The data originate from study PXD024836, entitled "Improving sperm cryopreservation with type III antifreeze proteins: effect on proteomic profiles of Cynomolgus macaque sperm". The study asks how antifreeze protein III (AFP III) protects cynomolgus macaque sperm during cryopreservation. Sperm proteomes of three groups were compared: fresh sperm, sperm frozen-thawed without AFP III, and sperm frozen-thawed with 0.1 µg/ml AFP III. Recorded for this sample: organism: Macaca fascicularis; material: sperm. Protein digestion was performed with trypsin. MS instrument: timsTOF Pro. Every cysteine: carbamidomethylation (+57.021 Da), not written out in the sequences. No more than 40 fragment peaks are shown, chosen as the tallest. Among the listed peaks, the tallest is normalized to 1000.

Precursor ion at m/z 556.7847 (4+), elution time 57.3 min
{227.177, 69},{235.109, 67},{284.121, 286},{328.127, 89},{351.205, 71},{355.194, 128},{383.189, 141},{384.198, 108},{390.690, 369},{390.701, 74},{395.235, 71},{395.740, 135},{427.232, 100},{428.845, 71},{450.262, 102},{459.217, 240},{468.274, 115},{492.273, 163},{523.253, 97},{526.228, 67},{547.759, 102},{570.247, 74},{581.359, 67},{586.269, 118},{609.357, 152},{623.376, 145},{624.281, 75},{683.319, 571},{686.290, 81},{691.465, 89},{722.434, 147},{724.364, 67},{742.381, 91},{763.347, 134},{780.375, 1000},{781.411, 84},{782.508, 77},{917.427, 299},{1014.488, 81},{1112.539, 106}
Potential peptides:
#1 ILLPADVMPYPPHPPCPPGR	high
Chemical formula: C103H158N26O25S2
Mass error: -10.6 ppm
Backbone bonds with an ion: 8 of 19
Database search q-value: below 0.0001
Observed mass: 2223.110 Da
Residues whose order the peaks leave open: L3-D6, M8-P11, C16-R20
Identified fragments: 780.375 is y7 | 683.319 is y6 | 390.690 is y7++ | 917.427 is y8 | 284.121 is int. PAD | 459.217 is y8++ | 722.434 is b7 | 623.376 is b6 | 383.189 is int. PADV | 763.347 is y7-NH3 | 586.269 is y5 | 547.759 is y10-NH3++ | 1014.488 is y9 | 227.177 is b2